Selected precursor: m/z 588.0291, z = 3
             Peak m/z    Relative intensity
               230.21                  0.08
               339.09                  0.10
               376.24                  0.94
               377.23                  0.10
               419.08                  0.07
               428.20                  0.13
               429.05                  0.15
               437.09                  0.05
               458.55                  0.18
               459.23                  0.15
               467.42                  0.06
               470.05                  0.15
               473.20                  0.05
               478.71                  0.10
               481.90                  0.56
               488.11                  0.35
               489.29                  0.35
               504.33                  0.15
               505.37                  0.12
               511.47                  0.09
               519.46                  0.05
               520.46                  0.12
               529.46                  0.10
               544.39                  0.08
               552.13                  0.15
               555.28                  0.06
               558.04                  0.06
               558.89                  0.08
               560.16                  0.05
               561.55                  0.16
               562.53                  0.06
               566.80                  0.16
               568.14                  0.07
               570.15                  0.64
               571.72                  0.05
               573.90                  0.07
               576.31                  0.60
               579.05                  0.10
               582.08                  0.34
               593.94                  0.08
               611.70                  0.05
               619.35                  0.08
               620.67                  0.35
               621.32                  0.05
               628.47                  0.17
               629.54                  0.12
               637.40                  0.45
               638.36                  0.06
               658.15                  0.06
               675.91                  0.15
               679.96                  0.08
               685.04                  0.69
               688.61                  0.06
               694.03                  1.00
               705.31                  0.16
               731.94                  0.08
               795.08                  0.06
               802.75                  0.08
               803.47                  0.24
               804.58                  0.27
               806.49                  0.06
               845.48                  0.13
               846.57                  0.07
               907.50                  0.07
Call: [+229.1629]-KPSISITTESLK[+229.1629] (prob. 45%); alternatively K[+229.1629]PSISITTESLK[+229.1629] (prob. 40%)
Protein match: Apoptotic chromatin condensation inducer in the nucleus (ACIN1, Q9UKV3) | Protein's organism: Homo sapiens | Precursor neutral mass: 1761.065 Da
Annotation for the leading candidate: 694.03 b11²⁺, 376.24 y1, 685.04 b11-H2O²⁺, 576.31 y3, 637.40 b10²⁺, 582.08 precursor-H2O³⁺, 628.47 b10-H2O²⁺, 705.31 y4, 428.20 b6²⁺, 520.46 b8-H2O²⁺, 529.46 b8²⁺, 478.71 b7²⁺, 377.23 y1 13C, 593.94 b9²⁺, 907.50 y6, 806.49 y5

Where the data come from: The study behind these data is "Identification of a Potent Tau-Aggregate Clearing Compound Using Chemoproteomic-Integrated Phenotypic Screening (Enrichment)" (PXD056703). The sample was sourced from Homo sapiens. Sample details: strain: SH-SY5Y; material: cell lysate; extract: streptavidin enrichment of probe-labelled proteins. The sample was digested using trypsin. Instrument used: Orbitrap Fusion Lumos. Fragmentation used: CID. Fragments were measured at unit resolution, so match them within 0.5 m/z.